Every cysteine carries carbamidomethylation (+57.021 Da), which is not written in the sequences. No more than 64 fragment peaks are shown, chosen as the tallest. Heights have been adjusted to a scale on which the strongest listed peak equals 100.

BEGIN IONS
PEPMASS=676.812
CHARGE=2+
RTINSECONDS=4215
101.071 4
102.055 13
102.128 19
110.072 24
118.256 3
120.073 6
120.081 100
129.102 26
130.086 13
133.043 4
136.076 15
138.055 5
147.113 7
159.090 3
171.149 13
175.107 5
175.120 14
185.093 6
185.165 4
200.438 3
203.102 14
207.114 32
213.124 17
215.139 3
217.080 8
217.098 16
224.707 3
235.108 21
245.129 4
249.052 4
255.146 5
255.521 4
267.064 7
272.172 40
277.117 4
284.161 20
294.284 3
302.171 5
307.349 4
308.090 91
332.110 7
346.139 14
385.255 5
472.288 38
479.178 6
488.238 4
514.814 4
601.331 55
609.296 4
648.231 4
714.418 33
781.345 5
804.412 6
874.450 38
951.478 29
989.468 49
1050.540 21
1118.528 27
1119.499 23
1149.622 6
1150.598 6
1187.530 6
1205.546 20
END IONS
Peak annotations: immonium F at 120.081, y5 at 601.331, y8 at 989.468, y2 at 272.172, y4 at 472.288, y7 at 874.450, y6 at 714.418, a2 at 207.114, y9 at 1118.528, b2 at 235.108, y10 at 1205.546, b2-H2O at 217.098, y1 at 175.120, b3-H2O at 346.139, immonium E at 102.055, SE internal at 217.080, SED internal at 332.110, b4 at 479.178, y10-H2O at 1187.530, y3 at 385.255, y2-NH3 at 255.146, immonium C(cam) at 133.043
Assignment: FSEDCLESLPR
Match confidence: 99%
Next best: none close
Calculated monoisotopic mass: 1351.6078 Da | Share of listed intensity explained: 55% | Source protein: Secreted protein, putative (8041209, B7QH79) | Protein positions: 74-84 | Organism: Ixodes scapularis | Measured neutral mass: 1351.609 Da

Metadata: Conditions of this sample: organism: Ixodes scapularis; material: saliva. Digestion enzyme: trypsin. Instrument of acquisition: Q Exactive.